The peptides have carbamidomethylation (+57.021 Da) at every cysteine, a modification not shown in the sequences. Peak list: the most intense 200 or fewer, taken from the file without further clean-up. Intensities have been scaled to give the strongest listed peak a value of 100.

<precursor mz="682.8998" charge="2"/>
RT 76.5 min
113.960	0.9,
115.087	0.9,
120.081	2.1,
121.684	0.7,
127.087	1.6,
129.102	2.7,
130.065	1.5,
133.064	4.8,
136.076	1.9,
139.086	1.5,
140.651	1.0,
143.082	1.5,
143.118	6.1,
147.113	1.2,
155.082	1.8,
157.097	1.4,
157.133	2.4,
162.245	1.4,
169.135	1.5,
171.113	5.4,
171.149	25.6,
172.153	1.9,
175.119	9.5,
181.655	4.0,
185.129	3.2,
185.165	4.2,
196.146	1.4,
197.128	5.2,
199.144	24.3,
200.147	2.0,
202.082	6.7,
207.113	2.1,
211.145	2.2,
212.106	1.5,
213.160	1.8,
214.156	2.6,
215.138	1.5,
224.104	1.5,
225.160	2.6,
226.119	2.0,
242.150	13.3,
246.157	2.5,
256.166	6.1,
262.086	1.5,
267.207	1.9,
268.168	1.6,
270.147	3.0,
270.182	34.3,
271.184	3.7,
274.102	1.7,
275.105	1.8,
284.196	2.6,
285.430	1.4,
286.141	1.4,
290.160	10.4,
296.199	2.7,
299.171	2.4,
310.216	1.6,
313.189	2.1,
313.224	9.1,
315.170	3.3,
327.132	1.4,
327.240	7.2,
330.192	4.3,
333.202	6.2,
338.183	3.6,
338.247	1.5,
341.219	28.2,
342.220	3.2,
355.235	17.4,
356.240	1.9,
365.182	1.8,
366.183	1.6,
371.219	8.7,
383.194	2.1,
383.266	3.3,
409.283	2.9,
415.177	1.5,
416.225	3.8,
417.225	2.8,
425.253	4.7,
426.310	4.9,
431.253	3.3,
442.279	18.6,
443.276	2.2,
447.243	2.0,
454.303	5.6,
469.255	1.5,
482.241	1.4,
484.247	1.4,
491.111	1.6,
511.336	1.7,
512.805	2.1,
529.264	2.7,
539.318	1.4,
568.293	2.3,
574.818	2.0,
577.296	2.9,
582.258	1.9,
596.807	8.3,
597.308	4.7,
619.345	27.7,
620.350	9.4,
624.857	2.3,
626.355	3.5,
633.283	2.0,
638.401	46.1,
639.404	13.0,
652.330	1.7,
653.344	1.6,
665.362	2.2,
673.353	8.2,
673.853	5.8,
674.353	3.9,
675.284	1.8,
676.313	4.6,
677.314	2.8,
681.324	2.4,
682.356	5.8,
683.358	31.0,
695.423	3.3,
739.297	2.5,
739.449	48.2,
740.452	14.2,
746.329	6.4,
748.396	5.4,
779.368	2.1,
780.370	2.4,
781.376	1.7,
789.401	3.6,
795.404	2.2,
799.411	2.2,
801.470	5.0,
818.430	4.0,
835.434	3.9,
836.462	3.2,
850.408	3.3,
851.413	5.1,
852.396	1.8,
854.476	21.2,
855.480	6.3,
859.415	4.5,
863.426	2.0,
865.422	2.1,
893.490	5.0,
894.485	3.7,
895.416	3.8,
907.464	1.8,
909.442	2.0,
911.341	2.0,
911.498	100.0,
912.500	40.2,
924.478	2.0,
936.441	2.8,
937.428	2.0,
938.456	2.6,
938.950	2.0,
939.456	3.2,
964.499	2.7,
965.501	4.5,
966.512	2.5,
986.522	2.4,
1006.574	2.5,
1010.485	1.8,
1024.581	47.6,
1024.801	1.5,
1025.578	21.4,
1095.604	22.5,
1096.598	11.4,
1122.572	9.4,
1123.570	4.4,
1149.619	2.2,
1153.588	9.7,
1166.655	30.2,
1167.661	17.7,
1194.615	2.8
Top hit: VVAALGDTPVPVAR (0.99)
PTMs: none; Molecular formula: C61H105N17O18; Mass error: +2.0 ppm; Bonds covered: 10 of 13; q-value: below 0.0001; Residues the ladder does not order: P9-V10, P11-V12
What each peak is:
- int(AA-28), 115.087
- int(AA), 143.082
- int(VA-28), 143.118
- int(AL-28), 157.133
- int(PV-28), 169.135
- int(VA), 171.113
- a2, 171.149
- a2 13C, 172.153
- y1, 175.119
- int(AL), 185.129
- int(PV), 197.128
- b2, 199.144
- b2 13C, 200.147
- y2, 246.157
- int(AAL), 256.166
- int(PVA), 268.168
- b3, 270.182
- b3 13C, 271.184
- int(GDT), 274.102
- int(LGD), 286.141
- int(VPV), 296.199
- int(AALG), 313.189
- a4, 313.224
- b4, 341.219
- b4 13C, 342.220
- int(VAAL), 355.235
- int(VAAL) 13C, 356.240
- y4-17, 425.253
- a5, 426.310
- y4, 442.279
- y9-18(2+), 447.243
- b5, 454.303
- y13-17(2+), 624.857
- b7, 626.355
- y6, 638.401
- y6 13C, 639.404
- y7, 739.449
- y7 13C, 740.452
- y8-18, 836.462
- y8, 854.476
- y8 13C, 855.480
- y9-18, 893.490
- y9-18 13C, 894.485
- y9, 911.498
- y9 13C, 912.500
- y10-18, 1006.574
- y10, 1024.581
- y10 13C, 1025.578
- y12, 1166.655
- y12 13C, 1167.661
Further peaks fit a co-eluting peptide: QLGTLAFSEPGSR, 2+, precursor 681.86. Ions: b2 242.150, b3 299.171, y4 416.225, y7 779.368, y8 850.408

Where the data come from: Sample origin: Mycobacterium tuberculosis H37Rv. Digestion: trypsin. The mass spectrometer was Orbitrap Eclipse.